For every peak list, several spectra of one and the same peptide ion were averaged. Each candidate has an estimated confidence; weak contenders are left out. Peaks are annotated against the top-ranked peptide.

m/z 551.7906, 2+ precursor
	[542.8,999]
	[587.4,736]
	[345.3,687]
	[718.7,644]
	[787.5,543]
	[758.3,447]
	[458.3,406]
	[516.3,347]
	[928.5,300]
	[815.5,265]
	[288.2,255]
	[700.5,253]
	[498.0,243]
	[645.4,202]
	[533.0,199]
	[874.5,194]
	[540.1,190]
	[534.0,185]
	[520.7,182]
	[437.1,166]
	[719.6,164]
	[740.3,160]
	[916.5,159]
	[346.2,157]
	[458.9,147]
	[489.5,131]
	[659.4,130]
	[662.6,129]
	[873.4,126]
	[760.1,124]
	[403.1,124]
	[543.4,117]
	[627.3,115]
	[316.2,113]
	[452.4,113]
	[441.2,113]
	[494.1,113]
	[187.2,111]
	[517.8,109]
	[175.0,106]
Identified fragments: b2 = 187.2, y2 or a3 = 288.2, b3 = 316.2, y3 = 345.3, b4 = 403.1, y4 = 458.3, y8(2+) = 458.9, b5 = 516.3, prec-H2O(2+) = 542.8, y5 = 587.4, b6-H2O = 627.3, b6 = 645.4, y6 = 700.5, b7-H2O = 740.3, b7 = 758.3, y7 = 787.5, b8 = 815.5, y8 = 916.5, b9 = 928.5
Best candidate: DAESLEIGIR
Posterior probability: 99%
Formula: C46H79N13O18
Calculated mass: 1101.5666 Da
Organism: Schizosaccharomyces pombe

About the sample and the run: Material from Schizosaccharomyces pombe was analysed. The method of fragmentation was CID. Expect fragment mass errors of up to 0.5 m/z.